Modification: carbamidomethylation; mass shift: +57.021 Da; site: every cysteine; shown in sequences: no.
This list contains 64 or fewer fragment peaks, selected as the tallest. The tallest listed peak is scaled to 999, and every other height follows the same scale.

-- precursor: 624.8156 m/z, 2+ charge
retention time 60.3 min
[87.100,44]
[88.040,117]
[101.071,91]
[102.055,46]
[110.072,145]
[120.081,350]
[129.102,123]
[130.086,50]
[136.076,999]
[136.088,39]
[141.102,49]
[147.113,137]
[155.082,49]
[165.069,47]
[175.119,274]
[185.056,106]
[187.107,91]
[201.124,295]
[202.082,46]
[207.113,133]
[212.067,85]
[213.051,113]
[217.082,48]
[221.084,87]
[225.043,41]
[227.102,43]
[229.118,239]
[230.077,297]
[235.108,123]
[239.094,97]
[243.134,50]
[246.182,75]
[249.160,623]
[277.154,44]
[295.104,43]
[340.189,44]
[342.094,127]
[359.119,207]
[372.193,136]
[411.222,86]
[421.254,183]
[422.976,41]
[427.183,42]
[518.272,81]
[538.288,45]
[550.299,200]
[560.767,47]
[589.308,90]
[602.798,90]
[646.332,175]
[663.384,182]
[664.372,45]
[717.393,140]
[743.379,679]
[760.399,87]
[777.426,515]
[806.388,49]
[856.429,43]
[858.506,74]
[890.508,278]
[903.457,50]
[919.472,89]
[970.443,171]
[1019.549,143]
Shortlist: {"DNELNLEFVR": "99%"}
PTMs: none; Chemical formula: C54H85N15O19; Calculated monoisotopic mass: 1247.6146 Da; Precursor mass error: +1.6 ppm; Protein match: rRNA methyltransferase 3, mitochondrial (CG14100, Q9VW14)
Explained peaks: y6+ (777.426); F immonium (120.081); b2+ (230.077); y7+ (890.508); y1+ (175.119); b3+ (359.119); y4+ (550.299); y3+ (421.254); y5+ (663.384); y8+ (1019.549); b3-NH3+ (342.094); a1+ (88.040); b2-NH3+ (213.051); y6-NH3+ (760.399); b2-H2O+ (212.067); a2+ (202.082); E immonium (102.055)

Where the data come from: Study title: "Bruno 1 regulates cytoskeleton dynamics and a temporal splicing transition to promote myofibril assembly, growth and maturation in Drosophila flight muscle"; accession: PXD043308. The sample was sourced from Drosophila melanogaster. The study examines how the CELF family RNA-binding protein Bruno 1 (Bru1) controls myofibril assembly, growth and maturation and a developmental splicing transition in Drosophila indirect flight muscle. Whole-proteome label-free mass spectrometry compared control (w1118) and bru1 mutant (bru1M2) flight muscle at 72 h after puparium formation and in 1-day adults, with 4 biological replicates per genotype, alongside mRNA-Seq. Recorded for this sample: material: flight muscle. Proteolytic enzyme: trypsin. Instrument = Q Exactive HF; fragmentation = HCD.